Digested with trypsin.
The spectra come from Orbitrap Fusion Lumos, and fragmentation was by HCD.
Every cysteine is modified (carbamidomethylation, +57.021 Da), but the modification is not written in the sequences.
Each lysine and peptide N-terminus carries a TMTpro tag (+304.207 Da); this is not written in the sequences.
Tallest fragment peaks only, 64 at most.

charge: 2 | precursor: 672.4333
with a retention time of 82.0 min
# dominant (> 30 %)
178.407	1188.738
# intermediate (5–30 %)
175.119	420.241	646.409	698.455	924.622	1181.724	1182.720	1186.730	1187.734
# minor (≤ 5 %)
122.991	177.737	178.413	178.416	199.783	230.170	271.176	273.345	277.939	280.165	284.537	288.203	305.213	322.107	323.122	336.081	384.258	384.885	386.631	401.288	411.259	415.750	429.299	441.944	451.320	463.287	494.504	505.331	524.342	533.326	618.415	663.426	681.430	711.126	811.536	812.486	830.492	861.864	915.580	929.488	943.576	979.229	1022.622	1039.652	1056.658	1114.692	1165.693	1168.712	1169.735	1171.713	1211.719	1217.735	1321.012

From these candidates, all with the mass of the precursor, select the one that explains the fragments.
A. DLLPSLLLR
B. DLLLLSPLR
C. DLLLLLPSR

Select A (DLLPSLLLR). Matched b and y ions stand at 13 for A, 10 for B and 8 for C.

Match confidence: almost certain
Fragment annotation:
- 924.622: y8
- 646.409: b3
- 175.119: y1
- 420.241: b1
- 698.455: y6
- 830.492: b5
- 533.326: b2
- 663.426: p-H2O^2
- 411.259: internal LLPS
- 943.576: b6
- 1056.658: b7
- 811.536: y7
- 681.430: y6-NH3
- 812.486: b5-H2O
- 288.203: y2
- 1169.735: b8
- 401.288: y3
- 524.342: internal PSLLL
- 915.580: a6
- 305.213: intact tag
- 505.331: a2
- 384.258: y3-NH3
- 271.176: y2-NH3
- 618.415: a3